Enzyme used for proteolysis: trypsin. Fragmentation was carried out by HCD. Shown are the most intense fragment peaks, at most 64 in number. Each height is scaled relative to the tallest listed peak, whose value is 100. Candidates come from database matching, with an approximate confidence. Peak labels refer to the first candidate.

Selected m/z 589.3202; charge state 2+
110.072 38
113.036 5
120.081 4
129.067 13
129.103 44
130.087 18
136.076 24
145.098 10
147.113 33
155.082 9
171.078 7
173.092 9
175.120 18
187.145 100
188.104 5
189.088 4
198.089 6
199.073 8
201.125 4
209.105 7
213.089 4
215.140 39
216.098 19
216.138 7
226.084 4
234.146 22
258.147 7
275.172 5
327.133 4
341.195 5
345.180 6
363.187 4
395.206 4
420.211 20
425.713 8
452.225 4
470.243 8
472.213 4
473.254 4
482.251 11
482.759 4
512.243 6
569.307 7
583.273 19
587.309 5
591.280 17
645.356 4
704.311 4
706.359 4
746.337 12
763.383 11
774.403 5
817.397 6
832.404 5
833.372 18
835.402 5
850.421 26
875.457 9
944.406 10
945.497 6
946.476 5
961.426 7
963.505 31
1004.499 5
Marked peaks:
147.113	y1
341.195	y3
470.243	y4
569.307	y5
706.359	y6
763.383	y7
850.421	y8
425.713	y8^2+
963.505	y9
482.251	y9^2+
215.140	b2
129.103	y1-18
130.087	y1-17
452.225	y4-18
832.404	y8-18
945.497	y9-18
946.476	y9-17
473.254	y9-18^2+
187.145	a2
201.125	internal LS
258.147	internal LSG
395.206	internal LSGH
110.072	H immonium
Top candidate: TILSGHVEGHK (prob. 90%); TIISGHVEGHK (prob. 10%)
These differ only by I and L, which have the same mass.
Modified residues: none | Molecular formula: C51H84N16O16 | Monoisotopic mass: 1176.6251 Da | Intensity explained: 54% | Backbone bonds with an ion: 8 of 10 | Observed mass: 1176.626 Da | Stretches of unproven order: T1-I2, G9-H10